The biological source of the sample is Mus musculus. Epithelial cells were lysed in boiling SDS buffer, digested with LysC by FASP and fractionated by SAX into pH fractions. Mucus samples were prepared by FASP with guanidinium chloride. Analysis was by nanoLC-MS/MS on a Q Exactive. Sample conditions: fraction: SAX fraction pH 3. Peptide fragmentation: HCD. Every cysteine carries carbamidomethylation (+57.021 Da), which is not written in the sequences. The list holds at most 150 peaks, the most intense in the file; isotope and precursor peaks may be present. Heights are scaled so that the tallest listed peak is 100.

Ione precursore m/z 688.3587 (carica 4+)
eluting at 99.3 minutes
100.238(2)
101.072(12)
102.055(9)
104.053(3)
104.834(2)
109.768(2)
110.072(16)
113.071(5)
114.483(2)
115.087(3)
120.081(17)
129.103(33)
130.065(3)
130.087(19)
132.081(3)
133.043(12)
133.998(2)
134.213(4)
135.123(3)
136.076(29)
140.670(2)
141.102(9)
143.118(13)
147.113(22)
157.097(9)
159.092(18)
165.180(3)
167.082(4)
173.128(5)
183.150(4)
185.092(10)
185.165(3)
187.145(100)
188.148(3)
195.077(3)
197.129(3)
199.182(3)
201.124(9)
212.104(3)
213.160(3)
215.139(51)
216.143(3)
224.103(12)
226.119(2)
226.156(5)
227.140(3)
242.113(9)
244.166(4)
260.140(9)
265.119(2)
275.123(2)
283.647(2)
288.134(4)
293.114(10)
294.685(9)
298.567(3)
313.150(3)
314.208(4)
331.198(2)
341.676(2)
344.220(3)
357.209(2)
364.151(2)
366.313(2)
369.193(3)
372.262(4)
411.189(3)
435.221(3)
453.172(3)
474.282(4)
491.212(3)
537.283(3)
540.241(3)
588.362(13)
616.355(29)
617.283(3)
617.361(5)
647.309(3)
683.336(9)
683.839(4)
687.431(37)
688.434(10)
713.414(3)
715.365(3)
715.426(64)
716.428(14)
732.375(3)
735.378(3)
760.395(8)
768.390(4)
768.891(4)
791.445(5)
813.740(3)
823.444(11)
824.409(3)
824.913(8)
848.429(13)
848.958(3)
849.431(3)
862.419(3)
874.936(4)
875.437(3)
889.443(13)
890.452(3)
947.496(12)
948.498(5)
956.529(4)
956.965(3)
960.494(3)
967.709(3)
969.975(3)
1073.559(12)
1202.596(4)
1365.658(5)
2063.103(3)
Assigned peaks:
147.113: y1
491.212: y4
647.309: y5
760.395: y6
889.443: y7
1073.559: y9
537.283: y9 2+
1202.596: y10
1365.658: y11
683.336: y11 2+
768.390: y13 2+
862.419: y15 2+
969.975: y18 2+
474.282: b4
616.355: b6
715.426: b7
956.529: b10
129.103: y1-H2O
130.087: y1-NH3
143.118: a2
588.362: a6
687.431: a7
224.103: internal-PSG-H2O
242.113: internal-PSG
313.150: internal-PSGA
364.151: internal-YEA
435.221: internal-TGIY
102.055: imm(E)
120.081: imm(F)
136.076: imm(Y)
617.361: b6 isotope
683.839: y11 2+ isotope
688.434: a7 isotope
716.428: b7 isotope
768.891: y13 2+ isotope
890.452: y7 isotope
Ranked matches:
#1 GLFRAAVPSGASTGIYEALELRDNDK (prob. 0.99)
Formula: C120H192N34O40
Theoretical neutral mass: 2749.4035 Da
Error: +0.8 ppm
Cleavages seen: 15 of 25
Order not fixed by the main ion series: G1-R4, S9-G10, S12-T13, G14-I15, A18-L19, D23-D25